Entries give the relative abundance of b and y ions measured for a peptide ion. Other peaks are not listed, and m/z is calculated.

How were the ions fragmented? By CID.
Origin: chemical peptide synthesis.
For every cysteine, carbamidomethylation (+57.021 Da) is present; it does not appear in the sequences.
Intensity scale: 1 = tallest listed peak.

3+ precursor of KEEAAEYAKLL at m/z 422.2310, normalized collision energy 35
m/z: 132.102, rel_int: 0.19, ann: y1
m/z: 187.144, rel_int: 0.05, ann: y3++
m/z: 229.616, rel_int: 0.02, ann: b4++
m/z: 245.186, rel_int: 0.17, ann: y2
m/z: 258.145, rel_int: 0.03, ann: b2
m/z: 265.134, rel_int: 0.26, ann: b5++
m/z: 304.194, rel_int: 0.95, ann: y5++
m/z: 329.656, rel_int: 0.76, ann: b6++
m/z: 368.716, rel_int: 0.23, ann: y6++
m/z: 373.281, rel_int: 0.30, ann: y3
m/z: 387.187, rel_int: 0.09, ann: b3
m/z: 404.234, rel_int: 1.00, ann: y7++
m/z: 411.187, rel_int: 0.57, ann: b7++
m/z: 439.753, rel_int: 0.25, ann: y8++
m/z: 444.318, rel_int: 0.72, ann: y4
m/z: 446.706, rel_int: 0.22, ann: b8++
m/z: 458.225, rel_int: 0.22, ann: b4
m/z: 510.753, rel_int: 0.06, ann: b9++
m/z: 529.262, rel_int: 0.76, ann: b5
m/z: 567.295, rel_int: 0.49, ann: b10++
m/z: 568.795, rel_int: 0.05, ann: y10++
m/z: 607.381, rel_int: 0.83, ann: y5
m/z: 658.304, rel_int: 0.65, ann: b6
m/z: 736.424, rel_int: 0.12, ann: y6
m/z: 807.461, rel_int: 0.01, ann: y7
m/z: 821.368, rel_int: 0.02, ann: b7
m/z: 892.405, rel_int: 0.01, ann: b8
m/z: 1020.500, rel_int: 0.01, ann: b9

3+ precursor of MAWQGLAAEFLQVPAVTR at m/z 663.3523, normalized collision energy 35
m/z: 188.121, rel_int: 0.01, ann: y3++
m/z: 203.085, rel_int: 0.02, ann: b2
m/z: 272.166, rel_int: 0.12, ann: y5++
m/z: 276.167, rel_int: 0.01, ann: y2
m/z: 321.700, rel_int: 0.05, ann: y6++
m/z: 375.235, rel_int: 0.03, ann: y3
m/z: 385.730, rel_int: 0.02, ann: y7++
m/z: 389.164, rel_int: 0.11, ann: b3
m/z: 442.272, rel_int: 0.04, ann: y8++
m/z: 446.272, rel_int: 0.04, ann: y4
m/z: 515.806, rel_int: 0.06, ann: y9++
m/z: 517.223, rel_int: 0.09, ann: b4
m/z: 543.325, rel_int: 1.00, ann: y5
m/z: 574.244, rel_int: 0.05, ann: b5
m/z: 580.327, rel_int: 0.04, ann: y10++
m/z: 615.846, rel_int: 0.06, ann: y11++
m/z: 642.393, rel_int: 0.34, ann: y6
m/z: 651.364, rel_int: 0.08, ann: y12++
m/z: 687.328, rel_int: 0.18, ann: b6
m/z: 707.906, rel_int: 0.04, ann: y13++
m/z: 736.417, rel_int: 0.25, ann: y14++
m/z: 758.365, rel_int: 0.21, ann: b7
m/z: 770.452, rel_int: 0.41, ann: y7
m/z: 800.446, rel_int: 0.17, ann: y15++
m/z: 829.403, rel_int: 0.08, ann: b8
m/z: 883.536, rel_int: 0.09, ann: y8
m/z: 893.486, rel_int: 0.51, ann: y16++
m/z: 929.005, rel_int: 0.17, ann: y17++
m/z: 958.445, rel_int: 0.31, ann: b9
m/z: 1030.604, rel_int: 0.03, ann: y9
m/z: 1105.514, rel_int: 0.25, ann: b10
m/z: 1159.647, rel_int: 0.01, ann: y10
m/z: 1218.598, rel_int: 0.05, ann: b11
m/z: 1230.684, rel_int: 0.01, ann: y11
m/z: 1301.721, rel_int: 0.01, ann: y12
m/z: 1346.656, rel_int: 0.07, ann: b12
m/z: 1445.725, rel_int: 0.04, ann: b13
m/z: 1471.827, rel_int: 0.01, ann: y14
m/z: 1542.777, rel_int: 0.01, ann: b14

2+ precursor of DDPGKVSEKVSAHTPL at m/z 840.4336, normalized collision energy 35
m/z: 328.114, rel_int: 0.01, ann: b3
m/z: 330.202, rel_int: 0.02, ann: y3
m/z: 385.135, rel_int: 0.01, ann: b4
m/z: 467.261, rel_int: 0.01, ann: y4
m/z: 491.272, rel_int: 0.01, ann: y9++
m/z: 513.230, rel_int: 0.01, ann: b5
m/z: 528.272, rel_int: 0.01, ann: b10++
m/z: 534.788, rel_int: 0.01, ann: y10++
m/z: 538.298, rel_int: 0.01, ann: y5
m/z: 584.322, rel_int: 0.01, ann: y11++
m/z: 607.307, rel_int: 0.02, ann: b12++
m/z: 612.299, rel_int: 0.06, ann: b6
m/z: 625.330, rel_int: 0.02, ann: y6
m/z: 648.370, rel_int: 0.02, ann: y12++
m/z: 675.836, rel_int: 0.05, ann: b13++
m/z: 676.880, rel_int: 0.01, ann: y13++
m/z: 699.331, rel_int: 0.03, ann: b7
m/z: 724.399, rel_int: 0.03, ann: y7
m/z: 725.407, rel_int: 1.00, ann: y14++
m/z: 726.360, rel_int: 0.28, ann: b14++
m/z: 774.886, rel_int: 0.15, ann: b15++
m/z: 782.920, rel_int: 0.28, ann: y15++
m/z: 828.373, rel_int: 0.04, ann: b8
m/z: 852.494, rel_int: 0.02, ann: y8
m/z: 956.468, rel_int: 0.01, ann: b9
m/z: 981.536, rel_int: 0.01, ann: y9
m/z: 1055.537, rel_int: 0.02, ann: b10
m/z: 1068.568, rel_int: 0.06, ann: y10
m/z: 1142.569, rel_int: 0.01, ann: b11
m/z: 1167.637, rel_int: 0.04, ann: y11
m/z: 1213.606, rel_int: 0.02, ann: b12
m/z: 1295.732, rel_int: 0.01, ann: y12
m/z: 1350.665, rel_int: 0.02, ann: b13
m/z: 1352.753, rel_int: 0.01, ann: y13
m/z: 1451.713, rel_int: 0.05, ann: b14

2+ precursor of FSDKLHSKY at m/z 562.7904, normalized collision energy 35
m/z: 182.081, rel_int: 0.02, ann: y1
m/z: 235.108, rel_int: 0.04, ann: b2
m/z: 296.160, rel_int: 0.01, ann: b5++
m/z: 310.176, rel_int: 0.06, ann: y2
m/z: 324.179, rel_int: 0.01, ann: y5++
m/z: 350.135, rel_int: 0.04, ann: b3
m/z: 364.690, rel_int: 0.01, ann: b6++
m/z: 388.227, rel_int: 0.05, ann: y6++
m/z: 397.208, rel_int: 0.13, ann: y3
m/z: 408.206, rel_int: 0.02, ann: b7++
m/z: 445.740, rel_int: 0.10, ann: y7++
m/z: 472.253, rel_int: 1.00, ann: b8++
m/z: 478.230, rel_int: 0.05, ann: b4
m/z: 489.256, rel_int: 0.15, ann: y8++
m/z: 534.267, rel_int: 0.14, ann: y4
m/z: 591.314, rel_int: 0.09, ann: b5
m/z: 647.351, rel_int: 0.09, ann: y5
m/z: 728.373, rel_int: 0.25, ann: b6
m/z: 775.446, rel_int: 0.08, ann: y6
m/z: 815.405, rel_int: 0.13, ann: b7
m/z: 890.473, rel_int: 0.08, ann: y7
m/z: 943.500, rel_int: 0.03, ann: b8
m/z: 977.505, rel_int: 0.02, ann: y8

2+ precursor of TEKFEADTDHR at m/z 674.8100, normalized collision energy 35
m/z: 231.098, rel_int: 0.03, ann: b2
m/z: 312.178, rel_int: 0.82, ann: y2
m/z: 357.662, rel_int: 0.01, ann: y6++
m/z: 359.193, rel_int: 0.06, ann: b3
m/z: 427.205, rel_int: 0.03, ann: y3
m/z: 506.261, rel_int: 0.27, ann: b4
m/z: 519.225, rel_int: 0.01, ann: b9++
m/z: 528.253, rel_int: 0.25, ann: y4
m/z: 559.765, rel_int: 0.53, ann: y9++
m/z: 587.754, rel_int: 0.02, ann: b10++
m/z: 624.286, rel_int: 0.07, ann: y10++
m/z: 635.304, rel_int: 0.15, ann: b5
m/z: 643.279, rel_int: 0.19, ann: y5
m/z: 706.341, rel_int: 0.10, ann: b6
m/z: 714.317, rel_int: 0.33, ann: y6
m/z: 821.368, rel_int: 0.28, ann: b7
m/z: 843.359, rel_int: 0.42, ann: y7
m/z: 922.415, rel_int: 0.03, ann: b8
m/z: 990.428, rel_int: 0.62, ann: y8
m/z: 1037.442, rel_int: 1.00, ann: b9
m/z: 1118.522, rel_int: 0.03, ann: y9
m/z: 1174.501, rel_int: 0.10, ann: b10